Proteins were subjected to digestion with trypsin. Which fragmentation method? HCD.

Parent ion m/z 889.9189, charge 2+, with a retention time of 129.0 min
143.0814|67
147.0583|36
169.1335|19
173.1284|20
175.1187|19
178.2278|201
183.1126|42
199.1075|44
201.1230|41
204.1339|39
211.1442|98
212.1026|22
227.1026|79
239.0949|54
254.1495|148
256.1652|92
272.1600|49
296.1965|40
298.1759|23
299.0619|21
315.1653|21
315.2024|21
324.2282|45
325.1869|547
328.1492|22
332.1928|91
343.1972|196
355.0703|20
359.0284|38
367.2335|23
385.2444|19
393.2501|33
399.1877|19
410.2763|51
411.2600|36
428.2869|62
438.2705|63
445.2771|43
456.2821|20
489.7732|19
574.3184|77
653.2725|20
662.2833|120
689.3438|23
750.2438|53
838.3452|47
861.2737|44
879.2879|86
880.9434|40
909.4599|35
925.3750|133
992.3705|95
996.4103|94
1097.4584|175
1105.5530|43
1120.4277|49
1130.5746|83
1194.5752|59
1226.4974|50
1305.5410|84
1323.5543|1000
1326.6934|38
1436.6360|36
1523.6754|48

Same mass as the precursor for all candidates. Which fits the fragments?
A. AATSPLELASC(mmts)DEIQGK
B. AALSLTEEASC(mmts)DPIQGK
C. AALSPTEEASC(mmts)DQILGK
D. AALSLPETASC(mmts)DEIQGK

Answer: D (AALSLPETASC(mmts)DEIQGK). Series b and y, matched ions: 9 for A, 11 for B, 6 for C and 18 for D.

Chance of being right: 0.99
Peak assignments:
| m/z | ion |
|---|---|
| 143.0814 | b2 |
| 173.1284 | int LS-CO |
| 183.1126 | int LS-H2O |
| 199.1075 | int PE-CO |
| 201.1230 | int LS |
| 204.1339 | y2 |
| 211.1442 | int LP |
| 227.1026 | int PE |
| 254.1495 | int ALS-H2O |
| 256.1652 | b3 |
| 272.1600 | int ALS |
| 298.1759 | int SLP |
| 315.1653 | y3-NH3 |
| 315.2024 | a4 |
| 325.1869 | b4-H2O |
| 328.1492 | int PET |
| 332.1928 | y3 |
| 343.1972 | b4 |
| 385.2444 | int ALSL |
| 399.1877 | int PETA |
| 411.2600 | int LSLP |
| 428.2869 | a5 |
| 438.2705 | b5-H2O |
| 445.2771 | y4 |
| 456.2821 | b5 |
| 574.3184 | y5 |
| 653.2725 | y12-H2O^2 |
| 662.2833 | y12^2 |
| 689.3438 | y6 |
| 838.3452 | y7 |
| 925.3750 | y8 |
| 996.4103 | y9 |
| 1097.4584 | y10 |
| 1226.4974 | y11 |
| 1305.5410 | y12-H2O |
| 1323.5543 | y12 |
| 1436.6360 | y13 |
| 1523.6754 | y14 |